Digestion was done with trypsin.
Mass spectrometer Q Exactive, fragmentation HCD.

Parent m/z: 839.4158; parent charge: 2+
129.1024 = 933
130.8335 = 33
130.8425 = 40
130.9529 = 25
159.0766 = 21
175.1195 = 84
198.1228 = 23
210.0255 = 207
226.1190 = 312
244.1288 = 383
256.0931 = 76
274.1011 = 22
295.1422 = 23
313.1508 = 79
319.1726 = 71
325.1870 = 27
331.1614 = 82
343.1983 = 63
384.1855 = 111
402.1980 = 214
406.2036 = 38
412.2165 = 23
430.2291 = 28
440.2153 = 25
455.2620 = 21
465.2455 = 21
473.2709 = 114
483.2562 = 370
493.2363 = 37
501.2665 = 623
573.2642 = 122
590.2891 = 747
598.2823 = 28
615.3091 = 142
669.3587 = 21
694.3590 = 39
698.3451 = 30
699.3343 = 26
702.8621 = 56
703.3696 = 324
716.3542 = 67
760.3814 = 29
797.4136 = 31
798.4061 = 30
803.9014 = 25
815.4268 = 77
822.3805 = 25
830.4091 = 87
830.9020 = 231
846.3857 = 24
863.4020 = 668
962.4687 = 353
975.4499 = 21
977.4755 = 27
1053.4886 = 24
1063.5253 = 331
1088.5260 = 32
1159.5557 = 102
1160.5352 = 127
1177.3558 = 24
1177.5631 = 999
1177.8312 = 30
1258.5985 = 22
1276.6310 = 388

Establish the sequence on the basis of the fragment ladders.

The neutral mass of the precursor (m/z 839.4158, 2+) is 1676.817 Da.

Beginning at water plus a proton (19.018), read the y ions from the C-terminus:
y1 175.1195: +156.1017 = R
y3 319.1726: +144.0531 = a gap that fits G + S (order open)
y4 406.2036: +87.0310 = S
y5 493.2363: +87.0327 = S
y6 590.2891: +97.0528 = P
y7 703.3696: +113.0805 = L/I
y8 863.4020: +160.0324 = C(+57.02)
y9 962.4687: +99.0667 = V
y10 1063.5253: +101.0566 = T
y11 1177.5631: +114.0378 = N
y12 1276.6310: +99.0679 = V
End of the y ladder to MH+: 401.19 = a gap that this step does not resolve

b ladder from the N-terminus, baseline proton = 1.007:
b2 159.0766: +158.0693 = a gap that fits A + S, or G + T (order open)
b3 274.1011: +115.0245 = D
b4 402.1980: +128.0969 = K
b5 501.2665: +99.0685 = V
b6 615.3091: +114.0426 = N
b7 716.3542: +101.0451 = T
b8 815.4268: +99.0726 = V
b9 975.4499: +160.0231 = C(+57.02)

Partial sequence: {158.0693}DKVNTVC[Carbamidomethyl]LPSS{144.0531}R. Each L may be isoleucine.

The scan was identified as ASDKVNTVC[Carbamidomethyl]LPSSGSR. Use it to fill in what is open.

AS weighs 158.069, for the gap of 158.0693.
GS weighs 144.053, for the gap of 144.0531.
Its calculated mass is 1676.815 Da, and the precursor gives 1676.817.

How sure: very strong
Fragment matches: 1177.5631 = y11 | 590.2891 = y6 | 863.4020 = y8 | 501.2665 = b5 | 1276.6310 = y12 | 244.1288 = internal DK | 483.2562 = b5-18 | 962.4687 = y9 | 1063.5253 = y10 | 703.3696 = y7 | 830.9020 = precursor-17(2+) | 402.1980 = b4 | 615.3091 = b6 | 1160.5352 = y11-17 | 573.2642 = y6-17 | 473.2709 = a5 | 384.1855 = b4-18 | 1159.5557 = y11-18 | 830.4091 = precursor-18(2+) | 175.1195 = y1 | 331.1614 = internal SDK | 313.1508 = internal SDK-18 | 815.4268 = b8 | 256.0931 = b3-18 | 319.1726 = y3 | 716.3542 = b7 | 343.1983 = internal DKV | 702.8621 = y13(2+) | 694.3590 = y13-17(2+) | 406.2036 = y4 | 493.2363 = y5 | 797.4136 = b8-18 | 798.4061 = b8-17 | 698.3451 = b7-18 | 760.3814 = y14(2+) | 430.2291 = internal SDKV | 598.2823 = b6-17 | 699.3343 = b7-17 | 803.9014 = y15(2+) | 846.3857 = y8-17 | 274.1011 = b3 | 159.0766 = b2 | 975.4499 = b9